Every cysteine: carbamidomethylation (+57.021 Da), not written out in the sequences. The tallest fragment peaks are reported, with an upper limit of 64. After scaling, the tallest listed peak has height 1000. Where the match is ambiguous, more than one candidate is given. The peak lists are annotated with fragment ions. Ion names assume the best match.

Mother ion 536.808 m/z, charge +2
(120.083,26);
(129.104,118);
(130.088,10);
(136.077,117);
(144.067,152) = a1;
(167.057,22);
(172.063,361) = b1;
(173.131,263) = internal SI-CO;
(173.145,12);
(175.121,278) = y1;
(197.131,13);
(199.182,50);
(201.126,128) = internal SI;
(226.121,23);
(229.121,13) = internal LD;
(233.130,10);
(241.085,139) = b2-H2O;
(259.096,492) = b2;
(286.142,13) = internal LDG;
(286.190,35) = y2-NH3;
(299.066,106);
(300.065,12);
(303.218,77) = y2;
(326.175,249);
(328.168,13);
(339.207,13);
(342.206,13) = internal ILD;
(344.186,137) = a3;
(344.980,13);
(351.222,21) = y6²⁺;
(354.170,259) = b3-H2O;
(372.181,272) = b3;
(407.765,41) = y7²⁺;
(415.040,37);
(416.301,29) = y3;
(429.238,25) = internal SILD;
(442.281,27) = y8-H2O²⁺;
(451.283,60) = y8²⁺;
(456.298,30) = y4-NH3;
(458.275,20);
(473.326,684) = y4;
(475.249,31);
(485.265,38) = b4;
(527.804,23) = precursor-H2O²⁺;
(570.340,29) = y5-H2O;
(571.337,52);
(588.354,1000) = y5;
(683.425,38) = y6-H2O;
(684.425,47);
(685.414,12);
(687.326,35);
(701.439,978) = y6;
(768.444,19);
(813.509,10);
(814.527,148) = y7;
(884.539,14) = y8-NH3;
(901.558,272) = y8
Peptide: (+42.01)-ESILDGLKR
Estimated confidence: tentative, 50%
Next best: (+42.01)-ESLIDGIKR (tentative, 50%)
The I/L forms fit the peaks equally well.
Measured neutral mass: 1071.601 Da

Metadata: In terms of species, the sample is from Homo sapiens. Protein digestion was performed with trypsin. Fragmentation | HCD.